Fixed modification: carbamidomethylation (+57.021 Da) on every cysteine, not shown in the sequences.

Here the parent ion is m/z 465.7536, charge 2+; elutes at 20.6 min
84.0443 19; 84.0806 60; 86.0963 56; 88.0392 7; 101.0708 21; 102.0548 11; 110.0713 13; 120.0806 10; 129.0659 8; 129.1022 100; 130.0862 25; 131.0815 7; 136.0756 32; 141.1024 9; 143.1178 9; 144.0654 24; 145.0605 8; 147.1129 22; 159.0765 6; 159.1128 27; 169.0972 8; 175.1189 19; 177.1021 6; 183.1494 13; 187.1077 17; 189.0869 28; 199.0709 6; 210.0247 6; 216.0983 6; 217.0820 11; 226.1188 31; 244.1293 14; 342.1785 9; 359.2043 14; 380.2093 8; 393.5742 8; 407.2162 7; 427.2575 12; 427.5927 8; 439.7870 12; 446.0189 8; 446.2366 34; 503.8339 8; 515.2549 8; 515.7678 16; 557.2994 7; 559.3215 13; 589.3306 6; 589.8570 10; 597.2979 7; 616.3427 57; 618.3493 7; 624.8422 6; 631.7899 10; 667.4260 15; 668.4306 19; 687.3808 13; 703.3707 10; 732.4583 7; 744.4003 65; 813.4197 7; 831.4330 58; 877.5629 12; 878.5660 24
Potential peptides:
* VSGAGLSPSR (near certain, 99%)
Formula: C38H67N13O14
Error: -0.4 ppm
Share of listed intensity explained: 40%
Bond coverage: 8 of 9
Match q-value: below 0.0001
Species: Mus musculus
Observed mass: 929.493 Da
Interpreted peaks:
84.0443 19 (?); 84.0806 60 (?); 86.0963 56 (imm L/I); 88.0392 7 (?); 101.0708 21 (?); 102.0548 11 (?); 110.0713 13 (?); 120.0806 10 (?); 129.0659 8 (?); 129.1022 100 (?); 130.0862 25 (?); 131.0815 7 (?); 136.0756 32 (?); 141.1024 9 (?); 143.1178 9 (?); 144.0654 24 (?); 145.0605 8 (?); 147.1129 22 (?); 159.0765 6 (?); 159.1128 27 (a2); 169.0972 8 (b2-H2O); 175.1189 19 (y1); 177.1021 6 (?); 183.1494 13 (?); 187.1077 17 (b2); 189.0869 28 (?); 199.0709 6 (?); 210.0247 6 (?); 216.0983 6 (SGA internal); 217.0820 11 (?); 226.1188 31 (b3-H2O); 244.1293 14 (b3); 342.1785 9 (y3-NH3); 359.2043 14 (y3); 380.2093 8 (?); 393.5742 8 (?); 407.2162 7 (y9-H2O^2+); 427.2575 12 (?); 427.5927 8 (?); 439.7870 12 (?); 446.0189 8 (?); 446.2366 34 (y4); 503.8339 8 (?); 515.2549 8 (?); 515.7678 16 (?); 557.2994 7 (?); 559.3215 13 (y5); 589.3306 6 (?); 589.8570 10 (?); 597.2979 7 (?); 616.3427 57 (y6); 618.3493 7 (?); 624.8422 6 (?); 631.7899 10 (?); 667.4260 15 (?); 668.4306 19 (?); 687.3808 13 (y7); 703.3707 10 (?); 732.4583 7 (?); 744.4003 65 (y8); 813.4197 7 (y9-H2O); 831.4330 58 (y9); 877.5629 12 (?); 878.5660 24 (?)

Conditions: The material is from Mus musculus. The sample: material: keratinocytes; genotype: Cre-inducible TurboID-MAP3K1 transgenic. Enzyme used for proteolysis: trypsin. Instrument: Orbitrap Eclipse (fragmentation by HCD).